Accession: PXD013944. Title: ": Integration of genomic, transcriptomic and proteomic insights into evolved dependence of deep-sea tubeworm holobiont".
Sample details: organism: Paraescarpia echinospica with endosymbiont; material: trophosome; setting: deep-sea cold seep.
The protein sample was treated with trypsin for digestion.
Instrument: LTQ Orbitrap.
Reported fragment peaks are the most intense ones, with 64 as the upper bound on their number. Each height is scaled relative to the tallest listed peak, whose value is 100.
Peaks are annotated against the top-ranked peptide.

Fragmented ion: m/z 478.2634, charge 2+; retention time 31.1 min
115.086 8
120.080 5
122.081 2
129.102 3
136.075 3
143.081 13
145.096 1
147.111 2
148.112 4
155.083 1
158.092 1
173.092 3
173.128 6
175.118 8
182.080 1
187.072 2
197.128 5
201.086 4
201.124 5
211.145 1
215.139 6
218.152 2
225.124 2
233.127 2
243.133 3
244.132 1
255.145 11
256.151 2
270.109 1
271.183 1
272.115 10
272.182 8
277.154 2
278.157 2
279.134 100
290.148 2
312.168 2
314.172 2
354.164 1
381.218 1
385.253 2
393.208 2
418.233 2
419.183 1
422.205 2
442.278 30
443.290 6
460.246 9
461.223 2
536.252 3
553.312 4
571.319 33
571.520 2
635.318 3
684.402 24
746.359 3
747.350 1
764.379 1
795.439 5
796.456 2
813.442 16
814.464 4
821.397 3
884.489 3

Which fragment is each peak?
175.118 y1 | 385.253 y3 | 442.278 y4 | 571.319 y5 | 684.402 y6 | 813.442 y7 | 884.489 y8 | 143.081 b2 | 158.092 y1-17 | 255.145 y2-17 | 553.312 y5-18 | 277.154 y5-18^2 | 795.439 y7-18 | 115.086 a2 | 244.132 a3 | 173.092 int AE-28 | 187.072 int EG | 201.086 int AE | 211.145 int LP | 215.139 int EL-28 | 225.124 int EL-18 | 243.133 int EL | 314.172 int AEL

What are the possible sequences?
AAELEGLPR, probability 99%

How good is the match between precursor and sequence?
The theoretical value, m/z 478.2640, yields a relative error of -1.3 ppm.

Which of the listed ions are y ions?
y1, y3, y4, y5, y6, y7 and y8.